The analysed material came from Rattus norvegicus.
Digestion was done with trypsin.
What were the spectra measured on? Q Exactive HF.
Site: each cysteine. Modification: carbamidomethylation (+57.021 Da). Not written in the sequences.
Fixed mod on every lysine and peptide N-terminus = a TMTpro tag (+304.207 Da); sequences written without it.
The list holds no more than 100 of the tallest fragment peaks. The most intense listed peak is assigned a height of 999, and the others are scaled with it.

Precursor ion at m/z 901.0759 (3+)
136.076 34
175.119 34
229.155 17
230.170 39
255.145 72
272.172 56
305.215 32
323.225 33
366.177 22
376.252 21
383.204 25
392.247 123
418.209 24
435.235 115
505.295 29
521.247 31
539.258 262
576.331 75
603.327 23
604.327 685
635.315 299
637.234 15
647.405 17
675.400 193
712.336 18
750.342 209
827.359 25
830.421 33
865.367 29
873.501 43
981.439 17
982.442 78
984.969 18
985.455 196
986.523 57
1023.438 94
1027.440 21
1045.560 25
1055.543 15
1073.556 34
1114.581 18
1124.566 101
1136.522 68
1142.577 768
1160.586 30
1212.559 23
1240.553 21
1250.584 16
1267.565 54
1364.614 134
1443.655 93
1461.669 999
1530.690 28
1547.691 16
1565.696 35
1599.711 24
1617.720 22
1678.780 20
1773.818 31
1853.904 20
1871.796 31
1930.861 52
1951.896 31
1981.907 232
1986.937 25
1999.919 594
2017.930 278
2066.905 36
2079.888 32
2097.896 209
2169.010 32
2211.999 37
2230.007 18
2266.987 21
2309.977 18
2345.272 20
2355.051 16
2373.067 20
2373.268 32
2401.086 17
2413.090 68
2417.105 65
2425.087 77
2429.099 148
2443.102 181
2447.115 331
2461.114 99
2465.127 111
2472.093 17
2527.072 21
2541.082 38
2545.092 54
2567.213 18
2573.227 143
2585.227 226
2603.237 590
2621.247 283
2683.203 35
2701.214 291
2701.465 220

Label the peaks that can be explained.
175.119 y1+; 272.172 y2+; 435.235 y3+; 635.315 y5+; 750.342 y6+; 865.367 y7+; 1023.438 y9+; 1136.522 y10+; 1267.565 y11+; 1364.614 y12+; 1461.669 y13+; 1871.796 y16+; 2097.896 y18+; 2309.977 y20+; 392.247 b1+; 604.327 b3+; 830.421 b5+; 986.523 b6+; 1073.556 b7+; 1240.553 b8+; 1565.696 b11+; 1678.780 b12+; 1951.896 b15+; 2066.905 b16+; 2266.987 b18+; 255.145 y2-NH3+; 418.209 y3-NH3+; 1443.655 y13-H2O+; 1530.690 y14-H3PO4+; 1617.720 y15-H3PO4+; 1773.818 y16-H3PO4+; 1999.919 y18-H3PO4+; 2079.888 y18-H2O+; 2211.999 y20-H3PO4+; 1055.543 b7-H2O+; 1142.577 b8-H3PO4+; 1547.691 b11-H2O+; 1853.904 b15-H3PO4+; 984.969 b16-H3PO4++; 2169.010 b18-H3PO4+; 576.331 a3+; 1045.560 a7+; 1212.559 a8+; 2701.214 prec+; 383.204 int. PER; 637.234 int. PERSS[+79.9663]; 136.076 immonium Y; 305.215 cleaved tag

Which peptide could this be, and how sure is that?
SPDPERSS[+79.9663]PPMLSADDAEYPR, probability 0.98

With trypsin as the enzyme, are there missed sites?
The enzyme failed to cut after R6, giving a count of 1.

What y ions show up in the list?
y1, y2, y3, y5, y6, y7, y9, y10, y11, y12, y13, y16, y18 and y20.

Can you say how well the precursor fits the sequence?
We calculate m/z 901.0760, so the error is -0.2 ppm.

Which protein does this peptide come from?
SRC kinase signaling inhibitor 1 (Srcin1, A0A8L2Q7U5), residues 7 to 27.